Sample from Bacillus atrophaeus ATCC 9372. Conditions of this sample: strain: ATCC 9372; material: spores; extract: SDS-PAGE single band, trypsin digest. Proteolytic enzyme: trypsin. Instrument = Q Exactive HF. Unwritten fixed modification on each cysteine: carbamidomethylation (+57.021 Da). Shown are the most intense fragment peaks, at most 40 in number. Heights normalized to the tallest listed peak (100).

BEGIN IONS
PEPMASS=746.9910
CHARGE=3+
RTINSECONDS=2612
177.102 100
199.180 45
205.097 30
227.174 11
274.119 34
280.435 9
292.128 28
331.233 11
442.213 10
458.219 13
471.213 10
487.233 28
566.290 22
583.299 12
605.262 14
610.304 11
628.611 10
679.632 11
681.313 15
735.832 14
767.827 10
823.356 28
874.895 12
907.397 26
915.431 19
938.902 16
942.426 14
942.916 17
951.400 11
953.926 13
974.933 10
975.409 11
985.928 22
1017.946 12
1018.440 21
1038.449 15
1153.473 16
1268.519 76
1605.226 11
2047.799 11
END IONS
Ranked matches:
#1 GFSAGGDIHM(ox)M(ox)TSPHDSGQFK | 90%
Mods: oxidation on M10 and oxidation on M11 | Molecular formula: C94H139N27O33S2 | Calculated monoisotopic mass: 2237.9470 Da | Bond coverage: 7 of 20 | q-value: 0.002 | Precursor neutral mass: 2237.951 Da
Peak assignments: a2 at 177.102, b2 at 205.097, b3-H2O at 274.119, b3 at 292.128, y8++ at 458.219, y5 at 566.290, y6 at 681.313, y13++ at 767.827, y8 at 915.431, y17++ at 938.902, y19++ at 1017.946, y19++ isotope at 1018.440